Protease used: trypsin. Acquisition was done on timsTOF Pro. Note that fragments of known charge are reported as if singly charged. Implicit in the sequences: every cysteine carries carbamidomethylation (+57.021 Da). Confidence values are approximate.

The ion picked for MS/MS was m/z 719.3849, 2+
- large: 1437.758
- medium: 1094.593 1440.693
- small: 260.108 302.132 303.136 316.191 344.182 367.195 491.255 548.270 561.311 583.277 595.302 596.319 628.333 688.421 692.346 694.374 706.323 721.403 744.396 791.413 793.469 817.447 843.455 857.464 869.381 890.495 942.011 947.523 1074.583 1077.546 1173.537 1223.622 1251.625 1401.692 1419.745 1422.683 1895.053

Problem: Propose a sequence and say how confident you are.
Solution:
1. K(hib)EFGPVVIDYGK	90%

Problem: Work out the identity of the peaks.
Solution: 1437.758 = parent; 1094.593 = y10; 890.495 = y8; 947.523 = y9; 344.182 = b2; 548.270 = b4; 491.255 = b3; 843.455 = b7; 595.302 = y5; 367.195 = y3; 694.374 = y6; 316.191 = a2; 1223.622 = y11; 1077.546 = y10-NH3; 744.396 = b6

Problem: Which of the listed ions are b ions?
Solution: b2, b3, b4, b6 and b7.

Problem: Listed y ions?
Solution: y3, y5, y6, y8, y9, y10 and y11.